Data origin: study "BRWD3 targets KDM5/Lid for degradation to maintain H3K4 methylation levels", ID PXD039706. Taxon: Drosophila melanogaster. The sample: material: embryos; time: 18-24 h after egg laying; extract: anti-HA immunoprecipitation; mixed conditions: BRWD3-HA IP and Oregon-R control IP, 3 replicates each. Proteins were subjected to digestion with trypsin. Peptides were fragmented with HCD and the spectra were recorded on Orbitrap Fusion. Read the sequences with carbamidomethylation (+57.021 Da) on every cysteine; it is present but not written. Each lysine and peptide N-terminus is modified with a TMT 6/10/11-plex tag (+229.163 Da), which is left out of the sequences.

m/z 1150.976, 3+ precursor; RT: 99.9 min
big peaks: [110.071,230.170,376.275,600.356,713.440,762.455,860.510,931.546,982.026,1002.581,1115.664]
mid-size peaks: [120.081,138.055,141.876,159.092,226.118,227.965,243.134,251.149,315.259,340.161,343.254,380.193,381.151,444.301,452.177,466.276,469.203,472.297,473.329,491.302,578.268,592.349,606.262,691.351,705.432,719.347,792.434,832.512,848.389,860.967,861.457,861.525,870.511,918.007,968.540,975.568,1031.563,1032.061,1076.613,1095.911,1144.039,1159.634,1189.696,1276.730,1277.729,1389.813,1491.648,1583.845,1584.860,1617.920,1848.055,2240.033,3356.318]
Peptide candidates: {"LEQLFAALPQNEHLEVLSLTNVGLTDK": "secure"}
Modified residues: only the fixed ones
Matched intensity: 82%
Backbone bonds with an ion: 22 of 26
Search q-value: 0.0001
Peak assignments: {"110.071": "H immonium", "120.081": "F immonium", "226.118": "PQ internal", "230.170": "whole tag", "243.134": "LE internal", "251.149": "HL internal", "315.259": "a1", "340.161": "PQN internal", "343.254": "b1", "376.275": "y1", "380.193": "EHL internal", "381.151": "NEH internal", "444.301": "a2", "469.203": "PQNE internal", "472.297": "b2", "491.302": "y2", "592.349": "y3", "600.356": "b3", "606.262": "PQNEH internal", "705.432": "y4", "713.440": "b4", "719.347": "PQNEHL internal", "762.455": "y5", "832.512": "a5", "860.510": "b5", "860.967": "b13++", "861.525": "y6", "931.546": "b6", "975.568": "y7", "982.026": "b15++", "1002.581": "b7", "1031.563": "b16++", "1032.061": "b16++ isotope", "1076.613": "y8", "1115.664": "b8", "1159.634": "y19-H2O++", "1189.696": "y9", "1276.730": "y10", "1277.729": "y10 isotope", "1389.813": "y11", "1617.920": "y13"}